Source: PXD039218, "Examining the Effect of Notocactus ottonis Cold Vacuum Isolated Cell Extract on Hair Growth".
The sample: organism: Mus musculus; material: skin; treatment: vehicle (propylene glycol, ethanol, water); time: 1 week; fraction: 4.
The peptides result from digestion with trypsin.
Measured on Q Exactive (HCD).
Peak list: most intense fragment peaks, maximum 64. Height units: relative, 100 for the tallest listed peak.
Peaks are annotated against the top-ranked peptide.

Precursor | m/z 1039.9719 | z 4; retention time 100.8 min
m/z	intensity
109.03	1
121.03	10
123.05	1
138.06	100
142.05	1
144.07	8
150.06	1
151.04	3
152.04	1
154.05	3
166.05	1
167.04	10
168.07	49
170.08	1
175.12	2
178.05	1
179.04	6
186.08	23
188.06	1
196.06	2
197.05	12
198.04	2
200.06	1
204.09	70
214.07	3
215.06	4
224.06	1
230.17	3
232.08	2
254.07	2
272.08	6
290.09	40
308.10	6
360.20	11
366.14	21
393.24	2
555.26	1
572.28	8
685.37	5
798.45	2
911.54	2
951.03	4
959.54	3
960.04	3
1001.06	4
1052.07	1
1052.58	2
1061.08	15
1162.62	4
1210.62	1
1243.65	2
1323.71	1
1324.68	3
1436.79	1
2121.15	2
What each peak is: 138.06 HexNAc fragment, 204.09 HexNAc, 168.07 HexNAc-2H2O, 186.08 HexNAc-H2O, 366.14 HexHexNAc, 1061.08 Y1(2+), 360.20 y3, 572.28 y5, 144.07 HexNAc fragment, 685.37 y6, 1162.62 Y2(2+), 960.04 Y0(2+) isotope, 230.17 cleaved tag, 1324.68 Y4(2+), 959.54 Y0(2+), 798.45 y7, 1243.65 Y3(2+), 2121.15 Y1, 393.24 b1, 911.54 y8, 175.12 y1, 555.26 y5-NH3
Best hit: (+229.16)-YTGNASALLILPDQGR, glycosylated (about 2239 Da of glycan, composition uncertain), fairly confident, 90%
Measured neutral mass: 4155.858 Da